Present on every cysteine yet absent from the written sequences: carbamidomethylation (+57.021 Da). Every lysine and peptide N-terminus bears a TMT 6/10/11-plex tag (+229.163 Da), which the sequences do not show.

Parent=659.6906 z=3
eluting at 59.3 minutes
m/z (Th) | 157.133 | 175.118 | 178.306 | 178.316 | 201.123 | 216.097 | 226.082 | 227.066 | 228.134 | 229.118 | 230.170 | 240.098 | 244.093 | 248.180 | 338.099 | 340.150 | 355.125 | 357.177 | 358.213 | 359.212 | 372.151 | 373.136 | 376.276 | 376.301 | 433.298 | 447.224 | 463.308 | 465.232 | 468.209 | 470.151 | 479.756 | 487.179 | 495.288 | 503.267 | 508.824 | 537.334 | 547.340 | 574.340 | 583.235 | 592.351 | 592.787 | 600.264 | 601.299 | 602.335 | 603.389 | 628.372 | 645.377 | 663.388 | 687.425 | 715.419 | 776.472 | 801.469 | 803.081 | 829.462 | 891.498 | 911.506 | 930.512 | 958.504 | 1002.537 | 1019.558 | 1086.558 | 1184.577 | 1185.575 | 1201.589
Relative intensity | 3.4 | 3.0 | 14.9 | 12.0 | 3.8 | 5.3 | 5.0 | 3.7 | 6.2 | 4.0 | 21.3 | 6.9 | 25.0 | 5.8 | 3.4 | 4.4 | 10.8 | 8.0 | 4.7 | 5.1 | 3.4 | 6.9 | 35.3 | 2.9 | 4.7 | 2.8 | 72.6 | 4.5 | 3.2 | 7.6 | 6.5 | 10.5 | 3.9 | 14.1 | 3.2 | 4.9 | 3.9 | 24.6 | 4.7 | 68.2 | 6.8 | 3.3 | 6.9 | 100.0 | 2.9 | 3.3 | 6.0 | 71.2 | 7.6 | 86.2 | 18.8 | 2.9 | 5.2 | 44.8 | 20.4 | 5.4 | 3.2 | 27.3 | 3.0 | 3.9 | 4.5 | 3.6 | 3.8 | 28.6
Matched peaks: y1+ (376.276), y2+ (463.308), y3+ (592.351), y4+ (663.388), y5+ (776.472), y6+ (891.498), y7+ (1019.558), b1+ (359.212), b3+ (503.267), b4+ (602.335), b5+ (715.419), b6+ (829.462), b7+ (958.504), b8+ (1086.558), b9+ (1201.589), y3-H2O+ (574.340), y4-H2O+ (645.377), y7-NH3+ (1002.537), a5+ (687.425), a6+ (801.469), a7+ (930.512), int N[Deamidated]L-CO (201.123), int NE-CO (216.097), int NE-H2O (226.082), int IN (228.134), int N[Deamidated]L (229.118), int NE (244.093), int EQN[Deamidated]-H2O (355.125), int INE (357.177), int NEQ (372.151), int EQN[Deamidated] (373.136), int NEQN[Deamidated] (487.179), tag ion (230.170)
Best match: ESGVINEQN[Deamidated]LAESK (likely) / ESGVINEQN[Deamidated]IAESK (long shot)
Measured neutral mass: 1976.050 Da

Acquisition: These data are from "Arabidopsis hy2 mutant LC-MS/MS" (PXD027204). The origin of the sample is Arabidopsis thaliana. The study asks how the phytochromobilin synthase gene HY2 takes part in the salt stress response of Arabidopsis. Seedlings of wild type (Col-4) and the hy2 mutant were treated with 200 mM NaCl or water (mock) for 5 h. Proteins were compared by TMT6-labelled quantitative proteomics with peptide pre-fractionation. Recorded for this sample: strain: Col-4; material: seedlings; genotype: wild type; medium: half-strength Murashige and Skoog, 1% sucrose, agar; fraction: 5. Digestion enzyme: trypsin. Fragmentation by HCD; spectra measured on Orbitrap Fusion Lumos.